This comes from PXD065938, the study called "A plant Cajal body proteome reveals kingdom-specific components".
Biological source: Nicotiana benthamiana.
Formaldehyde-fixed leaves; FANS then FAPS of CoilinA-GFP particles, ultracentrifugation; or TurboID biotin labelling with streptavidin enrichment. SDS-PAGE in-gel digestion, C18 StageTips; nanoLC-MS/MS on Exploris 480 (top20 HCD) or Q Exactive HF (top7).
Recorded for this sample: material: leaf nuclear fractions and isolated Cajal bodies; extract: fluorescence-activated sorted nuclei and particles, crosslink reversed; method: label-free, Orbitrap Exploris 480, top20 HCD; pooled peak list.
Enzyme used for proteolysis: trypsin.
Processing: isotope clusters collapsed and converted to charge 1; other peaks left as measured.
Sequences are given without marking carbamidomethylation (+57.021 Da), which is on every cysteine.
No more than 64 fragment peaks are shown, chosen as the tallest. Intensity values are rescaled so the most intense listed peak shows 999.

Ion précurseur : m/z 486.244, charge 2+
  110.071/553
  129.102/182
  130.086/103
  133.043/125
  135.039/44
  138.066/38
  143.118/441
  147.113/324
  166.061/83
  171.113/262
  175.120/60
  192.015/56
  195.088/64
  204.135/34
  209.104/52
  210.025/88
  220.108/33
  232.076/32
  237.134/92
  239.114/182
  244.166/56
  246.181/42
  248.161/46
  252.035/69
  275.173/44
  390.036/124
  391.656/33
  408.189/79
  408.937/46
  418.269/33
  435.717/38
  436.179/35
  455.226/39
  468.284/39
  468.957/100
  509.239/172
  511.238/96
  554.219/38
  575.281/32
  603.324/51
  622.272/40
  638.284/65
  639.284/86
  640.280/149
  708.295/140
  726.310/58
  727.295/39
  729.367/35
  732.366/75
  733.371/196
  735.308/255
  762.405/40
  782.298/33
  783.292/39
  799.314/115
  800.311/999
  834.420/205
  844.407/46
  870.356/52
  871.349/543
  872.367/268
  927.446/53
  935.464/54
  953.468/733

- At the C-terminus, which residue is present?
  K (lysine).

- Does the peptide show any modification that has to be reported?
  Negative.

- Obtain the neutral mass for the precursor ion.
  The expression (m/z − 1.00728) × 2 evaluates to 970.473 Da.

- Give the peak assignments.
  110.071 imm H, 147.113 y1, 834.420 y8, 733.371 y7, 239.114 b2, 129.102 y1-H2O, 708.295 b7-H2O, 130.086 y1-NH3, 726.310 b7, 246.181 y2, 554.219 b5, 418.269 y4

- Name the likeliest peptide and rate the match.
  {"HTGEEATVK": 0.99}

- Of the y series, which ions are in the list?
  y1, y2, y4, y7 and y8.